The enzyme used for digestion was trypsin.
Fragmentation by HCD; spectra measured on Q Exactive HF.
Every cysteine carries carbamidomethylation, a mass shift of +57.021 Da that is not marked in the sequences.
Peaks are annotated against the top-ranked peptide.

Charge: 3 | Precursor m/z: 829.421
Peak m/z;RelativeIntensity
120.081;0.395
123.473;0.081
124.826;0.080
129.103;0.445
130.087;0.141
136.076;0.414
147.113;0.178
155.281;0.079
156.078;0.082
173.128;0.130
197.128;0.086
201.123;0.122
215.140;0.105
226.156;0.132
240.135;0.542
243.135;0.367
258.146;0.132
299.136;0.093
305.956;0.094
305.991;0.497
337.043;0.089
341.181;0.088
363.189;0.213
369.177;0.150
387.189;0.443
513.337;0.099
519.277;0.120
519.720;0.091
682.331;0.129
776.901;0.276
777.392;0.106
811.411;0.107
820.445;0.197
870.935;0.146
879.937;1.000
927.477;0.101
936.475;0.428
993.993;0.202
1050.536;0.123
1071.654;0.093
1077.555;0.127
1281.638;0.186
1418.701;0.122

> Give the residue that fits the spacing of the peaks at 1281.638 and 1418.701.
The match is histidine (H): gap 137.063, residue mass 137.059.

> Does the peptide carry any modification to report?
None.

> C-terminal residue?
The residue is lysine (K).

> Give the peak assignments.
y(1) = 147.113 | y(3) = 363.189 | y(5) = 519.277 | y(8) = 820.445 | y(10) = 1077.555 | y(12) = 1281.638 | y(13) = 1418.701 | y(16) 2+ = 879.937 | y(17) 2+ = 936.475 | y(18) 2+ = 993.993 | y(19) 2+ = 1050.536 | b(3) = 258.146 | b(4) = 387.189 | y(1)-H2O = 129.103 | y(1)-NH3 = 130.087 | y(16)-H2O 2+ = 870.935 | y(17)-H2O 2+ = 927.477 | b(3)-H2O = 240.135 | b(4)-H2O = 369.177 | SI-CO internal = 173.128 | LT-H2O internal = 197.128 | SI internal = 201.123 | LT internal = 215.140 | PK internal = 226.156 | IE internal = 243.135 | PKD internal = 341.181 | PKDHGF internal = 682.331 | imm F = 120.081

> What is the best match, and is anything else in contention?
* GSIEIDIPKDHGFEQSLTGVSEK (high)

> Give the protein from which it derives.
Carbon monoxide dehydrogenase (cooS, Q18CR1), residues 393 to 415.